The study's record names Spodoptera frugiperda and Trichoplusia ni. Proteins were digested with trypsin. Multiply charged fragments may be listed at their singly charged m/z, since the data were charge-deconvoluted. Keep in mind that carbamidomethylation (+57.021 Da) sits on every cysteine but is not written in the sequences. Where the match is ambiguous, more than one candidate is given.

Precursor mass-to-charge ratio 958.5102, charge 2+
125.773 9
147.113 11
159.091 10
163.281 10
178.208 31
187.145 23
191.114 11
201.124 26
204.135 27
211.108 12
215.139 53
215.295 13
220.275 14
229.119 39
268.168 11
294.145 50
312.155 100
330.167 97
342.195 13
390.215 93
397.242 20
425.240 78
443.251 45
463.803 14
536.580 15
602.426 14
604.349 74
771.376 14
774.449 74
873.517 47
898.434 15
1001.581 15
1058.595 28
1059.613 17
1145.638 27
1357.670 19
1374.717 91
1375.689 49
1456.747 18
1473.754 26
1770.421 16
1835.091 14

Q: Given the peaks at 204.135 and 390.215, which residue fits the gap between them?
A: Taking the difference yields 186.080, in agreement with tryptophan (W), residue mass 186.079.

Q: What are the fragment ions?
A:
147.11,y1
204.14,y2
390.22,y3
604.35,y5
774.45,y7
873.52,y8
1001.58,y10
1058.60,y11
1145.64,y12
1374.72,y14
1473.75,y15
229.12,b2
330.17,b3
443.25,b4
1357.67,y14-17
1456.75,y15-17
211.11,b2-18
312.16,b3-18
425.24,b4-18
201.12,a2
187.15,int(TL-28)
215.14,int(TL)
159.09,immonium W

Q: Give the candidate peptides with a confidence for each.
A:
- EVTLVDNSGGAVGLTLWGK, probability 99%

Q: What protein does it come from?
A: Replication protein A subunit (LOC113498438, A0A7E5W1Q7, Trichoplusia ni), residues 330 to 348.

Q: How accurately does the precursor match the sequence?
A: The expected m/z is 958.5098, making the error +0.4 ppm.